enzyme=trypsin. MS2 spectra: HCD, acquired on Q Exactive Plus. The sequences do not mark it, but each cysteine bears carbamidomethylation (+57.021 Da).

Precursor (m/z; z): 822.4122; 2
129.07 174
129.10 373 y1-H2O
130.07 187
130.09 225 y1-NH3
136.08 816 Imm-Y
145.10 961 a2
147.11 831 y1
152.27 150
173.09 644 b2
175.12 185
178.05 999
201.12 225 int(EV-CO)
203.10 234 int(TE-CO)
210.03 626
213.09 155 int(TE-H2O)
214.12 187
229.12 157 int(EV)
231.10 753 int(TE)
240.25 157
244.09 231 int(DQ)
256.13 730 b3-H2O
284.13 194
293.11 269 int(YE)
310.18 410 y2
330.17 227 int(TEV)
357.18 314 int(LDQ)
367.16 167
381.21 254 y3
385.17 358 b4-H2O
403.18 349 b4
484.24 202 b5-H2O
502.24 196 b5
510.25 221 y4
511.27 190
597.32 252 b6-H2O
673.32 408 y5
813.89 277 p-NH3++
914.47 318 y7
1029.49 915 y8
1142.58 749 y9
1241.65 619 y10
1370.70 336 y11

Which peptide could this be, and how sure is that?
TATEVLDQIYEAYK (prob. 0.99)

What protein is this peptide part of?
Uncharacterized protein DDB_G0279527 (DDB_G0279527, Q54WN8), residues 719 to 732.

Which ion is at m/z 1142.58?
m/z 1142.58 is y9: the last 9 residues (LDQIYEAYK), charge 1+.

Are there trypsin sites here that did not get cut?
No missed sites.

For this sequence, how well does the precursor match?
The error is +0.5 ppm relative to the theoretical m/z of 822.4118.